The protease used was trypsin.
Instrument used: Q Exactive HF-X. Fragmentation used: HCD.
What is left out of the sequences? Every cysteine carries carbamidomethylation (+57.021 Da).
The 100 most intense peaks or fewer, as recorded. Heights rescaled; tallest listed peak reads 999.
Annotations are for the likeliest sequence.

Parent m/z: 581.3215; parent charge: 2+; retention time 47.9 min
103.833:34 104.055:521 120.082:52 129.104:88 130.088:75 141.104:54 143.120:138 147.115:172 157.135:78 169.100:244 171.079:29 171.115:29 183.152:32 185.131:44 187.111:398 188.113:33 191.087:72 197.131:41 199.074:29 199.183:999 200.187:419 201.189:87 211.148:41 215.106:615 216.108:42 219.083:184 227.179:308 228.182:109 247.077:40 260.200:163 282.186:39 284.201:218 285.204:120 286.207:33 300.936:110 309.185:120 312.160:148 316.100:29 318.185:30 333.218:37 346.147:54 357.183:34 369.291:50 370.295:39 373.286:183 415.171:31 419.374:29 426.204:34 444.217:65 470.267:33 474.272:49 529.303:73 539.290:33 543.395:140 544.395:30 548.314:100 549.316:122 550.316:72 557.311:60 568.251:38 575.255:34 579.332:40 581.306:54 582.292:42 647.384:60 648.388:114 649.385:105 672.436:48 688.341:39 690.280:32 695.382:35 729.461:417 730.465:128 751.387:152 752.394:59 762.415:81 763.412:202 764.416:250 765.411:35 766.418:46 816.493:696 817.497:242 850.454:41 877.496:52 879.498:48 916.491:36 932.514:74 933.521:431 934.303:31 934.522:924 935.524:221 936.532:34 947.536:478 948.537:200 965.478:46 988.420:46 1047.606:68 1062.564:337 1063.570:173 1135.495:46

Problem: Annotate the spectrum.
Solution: 147.115 y1 +K, 260.200 y2 +L, 373.286 y3 +I, 543.395 y5 +GI, 672.436 y6 +E, 729.461 y7 +G, 816.493 y8 +S, 947.536 y9 +M, 474.272 y9²⁺, 1062.564 y10 +D, 215.106 b2 +VD, 346.147 b3 +M, 129.104 y1-H2O, 130.088 y1-NH3, 415.171 b4-H2O, 187.111 a2, 357.183 int(GEGI), 104.055 imm(M), 188.113 a2 13C, 216.108 b2 13C, 544.395 y5 13C, 730.465 y7 13C, 817.497 y8 13C, 948.537 y9 13C, 1063.570 y10 13C

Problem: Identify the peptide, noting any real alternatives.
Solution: VDMSGEGIILK - 99%
Likely co-fragmented peptide: LIGIDVGGTSVK, charge 2, m/z 579.85; its peaks: 227.179 b2, 284.201 b3, 333.218 y3, 548.314 y6, 647.384 y7, 932.514 y10